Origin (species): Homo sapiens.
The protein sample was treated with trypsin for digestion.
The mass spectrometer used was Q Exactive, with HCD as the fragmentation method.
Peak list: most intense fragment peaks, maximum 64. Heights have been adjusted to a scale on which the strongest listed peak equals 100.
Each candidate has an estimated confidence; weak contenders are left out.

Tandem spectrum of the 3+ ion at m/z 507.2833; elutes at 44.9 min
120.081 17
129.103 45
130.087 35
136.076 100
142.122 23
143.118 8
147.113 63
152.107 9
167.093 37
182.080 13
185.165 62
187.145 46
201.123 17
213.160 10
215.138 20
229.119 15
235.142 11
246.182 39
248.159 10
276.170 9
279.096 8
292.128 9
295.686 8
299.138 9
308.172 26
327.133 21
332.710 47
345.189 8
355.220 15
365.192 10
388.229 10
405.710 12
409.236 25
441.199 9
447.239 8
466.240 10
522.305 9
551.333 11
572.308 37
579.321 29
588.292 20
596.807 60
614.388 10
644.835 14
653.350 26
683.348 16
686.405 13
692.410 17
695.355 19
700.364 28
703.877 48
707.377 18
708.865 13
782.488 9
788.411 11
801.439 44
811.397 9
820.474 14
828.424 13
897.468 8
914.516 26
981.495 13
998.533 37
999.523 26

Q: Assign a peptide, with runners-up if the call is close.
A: LTLH[Carbamidomethyl]GLQQYYVK (90%)

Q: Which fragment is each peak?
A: 129.10: y1-H2O; 130.09: y1-NH3; 136.08: immonium Y; 147.11: y1; 187.15: a2; 215.14: b2; 246.18: y2; 292.13: internal QY; 299.14: internal YY-CO; 308.17: internal LH[Carbamidomethyl]; 327.13: internal YY; 365.19: internal LH[Carbamidomethyl]G; 466.24: internal TLH[Carbamidomethyl]G; 522.31: b4; 551.33: a5; 572.31: y4; 579.32: b5; 588.29: y9-NH3^2; 596.81: y9^2; 644.84: y10-NH3^2; 653.35: y10^2; 683.35: y5-NH3; 692.41: b6; 695.36: y11-NH3^2; 700.36: y5; 703.88: y11^2; 811.40: y6-NH3; 820.47: b7; 828.42: y6; 981.50: y8-NH3; 998.53: y8

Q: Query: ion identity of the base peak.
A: The ion immonium Y accounts for m/z 136.076: the immonium ion of tyrosine.

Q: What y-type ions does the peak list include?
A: y1, y2, y4, y5, y6, y8, y9, y10 and y11.